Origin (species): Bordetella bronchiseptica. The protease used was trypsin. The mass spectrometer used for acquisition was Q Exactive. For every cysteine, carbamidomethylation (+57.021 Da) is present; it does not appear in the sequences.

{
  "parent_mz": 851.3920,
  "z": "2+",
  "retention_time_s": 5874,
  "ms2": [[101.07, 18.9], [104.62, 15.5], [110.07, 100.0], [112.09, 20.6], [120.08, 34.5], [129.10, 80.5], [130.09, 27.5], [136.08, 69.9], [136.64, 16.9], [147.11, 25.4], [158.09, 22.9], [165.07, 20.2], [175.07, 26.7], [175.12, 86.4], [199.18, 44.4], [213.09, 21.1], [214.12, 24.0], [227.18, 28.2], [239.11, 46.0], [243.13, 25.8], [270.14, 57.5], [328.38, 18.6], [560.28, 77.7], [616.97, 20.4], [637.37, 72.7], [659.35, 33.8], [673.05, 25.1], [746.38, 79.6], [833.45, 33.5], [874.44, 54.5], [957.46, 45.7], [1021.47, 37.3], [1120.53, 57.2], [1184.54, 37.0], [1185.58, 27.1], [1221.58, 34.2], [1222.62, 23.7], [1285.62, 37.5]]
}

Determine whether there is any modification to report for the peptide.
Yes. Mods: oxidation on M7.

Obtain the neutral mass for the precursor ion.
The neutral mass is 1700.769 Da, from (m/z − 1.00728) × 2.

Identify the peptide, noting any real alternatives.
#1 SSIETYM(+15.99)QSVGEQAR, 0.99

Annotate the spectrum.
m/z 101.07: imm(Q)
m/z 112.09: imm(R-NH3)
m/z 136.08: imm(Y)
m/z 158.09: y1-NH3
m/z 175.07: b2
m/z 175.12: y1
m/z 270.14: b3-H2O
m/z 560.28: y5
m/z 659.35: y6
m/z 746.38: y7
m/z 874.44: y8
m/z 1021.47: y9
m/z 1120.53: y10-CH4SO
m/z 1184.54: y10
m/z 1221.58: y11-CH4SO

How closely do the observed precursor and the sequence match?
With a calculated m/z of 851.3911, the error comes to +1.1 ppm.

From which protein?
Gamma-glutamyl phosphate reductase (proA, Q7WH30), residues 2 to 16.

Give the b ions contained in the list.
b2.